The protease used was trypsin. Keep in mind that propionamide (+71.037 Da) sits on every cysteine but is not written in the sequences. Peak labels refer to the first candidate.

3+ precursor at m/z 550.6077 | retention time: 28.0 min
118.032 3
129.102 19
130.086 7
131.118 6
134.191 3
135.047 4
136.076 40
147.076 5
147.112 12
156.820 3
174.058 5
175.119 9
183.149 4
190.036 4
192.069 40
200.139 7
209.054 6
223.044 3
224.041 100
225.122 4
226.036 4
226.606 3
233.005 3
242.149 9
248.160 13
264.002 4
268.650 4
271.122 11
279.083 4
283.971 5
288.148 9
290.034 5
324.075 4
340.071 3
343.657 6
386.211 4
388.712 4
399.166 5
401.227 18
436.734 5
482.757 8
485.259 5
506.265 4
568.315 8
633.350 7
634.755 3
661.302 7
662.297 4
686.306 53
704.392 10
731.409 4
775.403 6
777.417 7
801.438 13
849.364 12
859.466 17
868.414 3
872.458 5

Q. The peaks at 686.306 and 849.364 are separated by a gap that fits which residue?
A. The residue mass of tyrosine (Y) is 163.063, which matches the gap of 163.058.

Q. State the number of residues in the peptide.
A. Residues: 13.

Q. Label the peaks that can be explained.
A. 147.112 y1 +K, 248.160 y2 +T, 633.350 y5 +KQE, 704.392 y6 +A, 801.438 y7 +P, 401.227 y7++, 482.757 y8++ +Y, 288.148 b2 +MR, 686.306 b5 +PWD, 343.657 b5++, 849.364 b6 +Y, 129.102 y1-H2O, 130.086 y1-NH3, 271.122 b2-NH3, 399.166 PWD internal, 136.076 immonium Y

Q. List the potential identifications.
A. MRPWDYPAKQETK, probability 0.99

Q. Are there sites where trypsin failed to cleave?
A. After K9; 1 in total.

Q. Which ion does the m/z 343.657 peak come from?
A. That's b5++ at m/z 343.657, in other words the first 5 residues (MRPWD), charge 2+.